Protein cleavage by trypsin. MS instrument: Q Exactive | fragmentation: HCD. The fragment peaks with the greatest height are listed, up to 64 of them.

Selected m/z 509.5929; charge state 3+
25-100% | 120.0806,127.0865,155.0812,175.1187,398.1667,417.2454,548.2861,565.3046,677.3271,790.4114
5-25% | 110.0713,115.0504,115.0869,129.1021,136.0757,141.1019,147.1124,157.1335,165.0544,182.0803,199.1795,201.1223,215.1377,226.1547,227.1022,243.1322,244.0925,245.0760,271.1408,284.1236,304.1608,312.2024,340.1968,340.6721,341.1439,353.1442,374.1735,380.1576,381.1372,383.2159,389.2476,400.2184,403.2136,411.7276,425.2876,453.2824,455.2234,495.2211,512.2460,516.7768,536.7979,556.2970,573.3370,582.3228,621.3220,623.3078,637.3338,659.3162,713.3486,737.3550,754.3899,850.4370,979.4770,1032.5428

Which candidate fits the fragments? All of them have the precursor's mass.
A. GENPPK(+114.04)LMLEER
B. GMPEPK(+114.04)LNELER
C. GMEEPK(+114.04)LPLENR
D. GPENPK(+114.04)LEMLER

Pick D, GPENPK(+114.04)LEMLER.

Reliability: almost certain, 99%
Explained peaks: 127.09 a2+, 155.08 b2+, 175.12 y1+, 215.14 int. LE-CO, 227.10 int. PE, 243.13 int. LE, 244.09 int. EN, 284.12 b3+, 304.16 y2+, 312.20 int. PK(+114.04)-CO, 340.20 int. PK(+114.04), 341.14 int. PEN, 374.17 int. LEM, 380.16 b4-H2O+, 381.14 b4-NH3+, 398.17 b4+, 400.22 y3-NH3+, 417.25 y3+, 453.28 int. PK(+114.04)L, 495.22 b5+, 516.78 y7++, 548.29 y4+, 556.30 y8-H2O++, 565.30 y8++, 582.32 int. PK(+114.04)LE, 659.32 y5-H2O+, 677.33 y5+, 737.36 b6+, 790.41 y6+, 850.44 b7+, 979.48 b8+, 1032.54 y7+